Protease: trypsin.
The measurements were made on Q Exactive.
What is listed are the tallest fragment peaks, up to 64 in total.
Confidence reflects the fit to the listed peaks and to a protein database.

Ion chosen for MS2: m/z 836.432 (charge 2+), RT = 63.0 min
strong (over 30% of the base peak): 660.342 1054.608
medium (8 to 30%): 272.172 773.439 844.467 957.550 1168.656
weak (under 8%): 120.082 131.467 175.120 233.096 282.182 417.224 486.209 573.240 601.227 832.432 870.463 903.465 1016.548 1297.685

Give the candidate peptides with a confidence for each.
AAMTENPLAIPGFSPR
Certainty: 99%

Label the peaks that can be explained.
660.34 y6 | 1054.61 y10 | 1168.66 y11 | 773.44 y7 | 844.47 y8 | 272.17 y2 | 957.55 y9 | 1297.69 y12 | 601.23 b6-NH3 | 486.21 b5-H2O | 282.18 internal PLA | 175.12 y1 | 233.10 internal MT | 120.08 F immonium

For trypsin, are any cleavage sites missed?
No missed sites.

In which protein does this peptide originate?
Cobalamin synthesis protein/P47K family protein (BruAb1_2010, Q57AM2), residues 374 to 389.

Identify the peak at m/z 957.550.
The ion at m/z 957.550 is y9, corresponding to the last 9 residues (LAIPGFSPR), charge 1+.

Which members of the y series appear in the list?
y1, y2, y6, y7, y8, y9, y10, y11 and y12.